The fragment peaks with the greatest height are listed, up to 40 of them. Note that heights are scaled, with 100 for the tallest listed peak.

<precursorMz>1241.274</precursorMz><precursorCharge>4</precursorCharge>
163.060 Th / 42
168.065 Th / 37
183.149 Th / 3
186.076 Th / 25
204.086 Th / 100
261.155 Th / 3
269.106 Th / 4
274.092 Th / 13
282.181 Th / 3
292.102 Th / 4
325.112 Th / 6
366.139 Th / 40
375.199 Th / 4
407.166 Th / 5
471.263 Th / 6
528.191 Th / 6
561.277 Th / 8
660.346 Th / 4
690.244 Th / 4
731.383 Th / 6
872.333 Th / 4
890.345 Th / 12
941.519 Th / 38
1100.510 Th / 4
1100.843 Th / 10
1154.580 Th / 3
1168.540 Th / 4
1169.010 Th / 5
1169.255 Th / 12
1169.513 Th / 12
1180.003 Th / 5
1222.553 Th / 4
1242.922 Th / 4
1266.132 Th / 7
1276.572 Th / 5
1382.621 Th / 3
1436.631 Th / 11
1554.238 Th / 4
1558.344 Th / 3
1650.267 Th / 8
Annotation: no assignments
Proposed sequence: unknown
Measured neutral mass: 4961.067 Da

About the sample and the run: Digestion was done with trypsin. The technique used to fragment the peptides was HCD.